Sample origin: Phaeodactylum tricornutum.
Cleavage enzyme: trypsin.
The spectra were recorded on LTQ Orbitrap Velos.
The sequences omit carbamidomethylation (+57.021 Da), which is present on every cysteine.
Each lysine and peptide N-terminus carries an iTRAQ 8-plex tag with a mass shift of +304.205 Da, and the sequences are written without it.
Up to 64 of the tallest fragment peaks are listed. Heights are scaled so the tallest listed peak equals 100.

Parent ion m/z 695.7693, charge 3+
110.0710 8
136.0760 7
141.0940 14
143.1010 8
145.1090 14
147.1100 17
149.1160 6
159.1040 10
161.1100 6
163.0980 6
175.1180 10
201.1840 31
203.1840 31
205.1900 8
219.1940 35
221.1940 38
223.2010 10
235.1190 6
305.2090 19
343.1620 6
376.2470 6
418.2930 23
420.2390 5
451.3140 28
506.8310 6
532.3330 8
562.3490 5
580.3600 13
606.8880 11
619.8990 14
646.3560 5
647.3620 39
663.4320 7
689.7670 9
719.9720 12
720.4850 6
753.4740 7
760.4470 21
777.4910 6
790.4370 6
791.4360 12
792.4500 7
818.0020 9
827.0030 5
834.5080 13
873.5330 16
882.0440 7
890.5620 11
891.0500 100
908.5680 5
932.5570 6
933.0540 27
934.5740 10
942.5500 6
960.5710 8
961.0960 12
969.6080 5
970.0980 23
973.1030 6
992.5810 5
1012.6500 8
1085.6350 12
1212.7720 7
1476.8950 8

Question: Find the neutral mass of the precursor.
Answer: Computed: 2084.286 Da. Method: (m/z − 1.00728) × 3.

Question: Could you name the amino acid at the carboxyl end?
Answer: Lysine, written K.

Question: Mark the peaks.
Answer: 451.3140 (y1 +K) | 580.3600 (y2 +E) | 1012.6500 (y3 +K) | 506.8310 (y3 2+) | 1212.7720 (y5 +SI) | 606.8880 (y5 2+) | 663.4320 (y6 2+ +I) | 719.9720 (y7 2+ +I) | 777.4910 (y8 2+ +D) | 834.5080 (y9 2+ +N) | 418.2930 (b1 +L) | 532.3330 (b2 +N) | 647.3620 (b3 +D) | 760.4470 (b4 +I) | 873.5330 (b5 +I) | 960.5710 (b6 +S) | 753.4740 (b8 2+ +IK) | 818.0020 (b9 2+ +E) | 562.3490 (y2-H2O) | 942.5500 (b6-H2O) | 689.7670 (parent-H2O 3+) | 343.1620 (int. NDI) | 305.2090 (whole tag)

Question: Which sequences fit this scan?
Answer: LNDIISIKEK (99%)

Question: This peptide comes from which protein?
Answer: Small ribosomal subunit protein uS4c (rps4, A0T0H2), residues 135 to 144.

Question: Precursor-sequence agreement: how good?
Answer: The error is -5.4 ppm, given a calculated m/z of 695.7730.